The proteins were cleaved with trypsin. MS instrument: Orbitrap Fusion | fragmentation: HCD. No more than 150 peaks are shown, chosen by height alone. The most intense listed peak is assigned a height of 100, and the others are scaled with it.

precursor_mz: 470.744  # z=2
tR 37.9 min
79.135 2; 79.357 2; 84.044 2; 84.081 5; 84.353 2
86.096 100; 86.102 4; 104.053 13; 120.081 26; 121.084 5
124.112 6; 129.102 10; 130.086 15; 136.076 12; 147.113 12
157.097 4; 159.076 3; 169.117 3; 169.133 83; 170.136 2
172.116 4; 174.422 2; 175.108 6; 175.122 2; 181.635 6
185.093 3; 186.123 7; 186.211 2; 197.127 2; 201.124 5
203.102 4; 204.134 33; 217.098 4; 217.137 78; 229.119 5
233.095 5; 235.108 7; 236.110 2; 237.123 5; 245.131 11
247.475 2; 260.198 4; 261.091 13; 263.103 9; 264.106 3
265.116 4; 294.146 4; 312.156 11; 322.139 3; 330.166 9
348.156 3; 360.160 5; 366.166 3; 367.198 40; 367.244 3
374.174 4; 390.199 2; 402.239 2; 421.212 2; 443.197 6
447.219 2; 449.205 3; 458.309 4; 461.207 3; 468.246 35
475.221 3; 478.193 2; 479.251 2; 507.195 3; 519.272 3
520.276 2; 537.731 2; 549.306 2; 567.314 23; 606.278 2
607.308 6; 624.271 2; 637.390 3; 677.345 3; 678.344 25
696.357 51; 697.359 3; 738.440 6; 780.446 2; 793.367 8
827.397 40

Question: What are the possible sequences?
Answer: IMEVTYGK (0.99)

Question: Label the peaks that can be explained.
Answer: y1 at 147.113, y2 at 204.134, y3 at 367.198, y4 at 468.246, y5 at 567.314, y6 at 696.357, y7 at 827.397, b2 at 245.131, b3 at 374.174, y1-H2O at 129.102, y1-NH3 at 130.086, y2-H2O at 186.123, y5-H2O at 549.306, y6-H2O at 678.344, a2 at 217.137, int. VT at 201.124, int. EV at 229.119, int. ME-CO at 233.095, int. TY-CO at 237.123, int. ME at 261.091, int. TY at 265.116, int. EVT-H2O at 312.156, int. TYG at 322.139, int. EVT at 330.166, int. MEV at 360.160, int. VTYG at 421.212, int. MEVT at 461.207, E-H2O immonium at 84.044, K-NH3 immonium at 84.081, L/I immonium at 86.096, M immonium at 104.053, Y immonium at 136.076, y6 M+1 at 697.359

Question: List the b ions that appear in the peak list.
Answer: b2 and b3.

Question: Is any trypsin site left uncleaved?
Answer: Zero missed sites.

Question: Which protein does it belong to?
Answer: (thale cress) hypothetical protein (AT9943_LOCUS17379, A0A7G2F5K2), residues 515 to 522 (shared; other genes: 7).

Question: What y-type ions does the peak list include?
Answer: y1, y2, y3, y4, y5, y6 and y7.